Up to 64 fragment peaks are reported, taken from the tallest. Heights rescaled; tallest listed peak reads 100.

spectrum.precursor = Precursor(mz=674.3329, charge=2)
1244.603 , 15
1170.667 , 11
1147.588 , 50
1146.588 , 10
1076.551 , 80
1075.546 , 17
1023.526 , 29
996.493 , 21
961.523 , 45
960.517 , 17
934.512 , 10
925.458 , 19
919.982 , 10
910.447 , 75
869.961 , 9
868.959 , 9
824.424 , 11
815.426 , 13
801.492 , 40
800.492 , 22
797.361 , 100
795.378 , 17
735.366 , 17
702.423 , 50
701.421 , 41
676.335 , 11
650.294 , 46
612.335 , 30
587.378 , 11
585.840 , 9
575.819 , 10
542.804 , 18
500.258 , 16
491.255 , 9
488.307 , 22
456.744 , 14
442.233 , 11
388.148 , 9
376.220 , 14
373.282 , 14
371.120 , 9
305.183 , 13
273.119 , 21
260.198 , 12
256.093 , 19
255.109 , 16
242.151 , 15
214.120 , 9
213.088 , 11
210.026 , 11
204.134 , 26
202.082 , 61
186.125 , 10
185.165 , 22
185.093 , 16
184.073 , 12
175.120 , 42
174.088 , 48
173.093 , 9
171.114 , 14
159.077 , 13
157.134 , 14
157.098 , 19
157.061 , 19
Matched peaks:
m/z 260.198: y2 +LK
m/z 373.282: y3 +L
m/z 488.307: y4 +D
m/z 587.378: y5 +V
m/z 701.421: y6 +N
m/z 800.492: y7 +V
m/z 960.517: y8 +C(+57.02)
m/z 1075.546: y9 +D
m/z 1146.588: y10 +A
m/z 202.082: b2 +NS
m/z 273.119: b3 +A
m/z 388.148: b4 +D
m/z 184.073: b2-H2O
m/z 255.109: b3-H2O
m/z 256.093: b3-NH3
m/z 371.120: b4-NH3
m/z 174.088: a2
m/z 442.233: internal NVDL
Leading candidate: NSADC(+57.02)VNVDLLK
Probability correct: 99%
PTMs: carbamidomethylation on C5
Chemical formula: C55H94N16O21S
Theoretical neutral mass: 1346.6500 Da
Mass error: +0.9 ppm
Share of listed intensity explained: 26%
Cleavages seen: 9 of 11
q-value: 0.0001
Protein match: Flagellar associated protein (CHLRE_02g081050v5, A0A2K3E0J7)
Residues: 25-36
Species: Chlamydomonas reinhardtii
Order taken from the database: N1-S2, L11-K12

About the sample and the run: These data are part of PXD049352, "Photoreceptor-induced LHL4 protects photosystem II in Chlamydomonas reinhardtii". The sample derives from Chlamydomonas reinhardtii. Mildly lysed cells crosslinked with DMTMM, thylakoids purified and separated by BN-PAGE; LHL4 bands excised, re-crosslinked, in-gel digested; 180 min LC gradient, Orbitrap Exploris 480, stepped HCD, charge 3-8. Enzyme used for proteolysis: trypsin. Recorded on Orbitrap Exploris 480.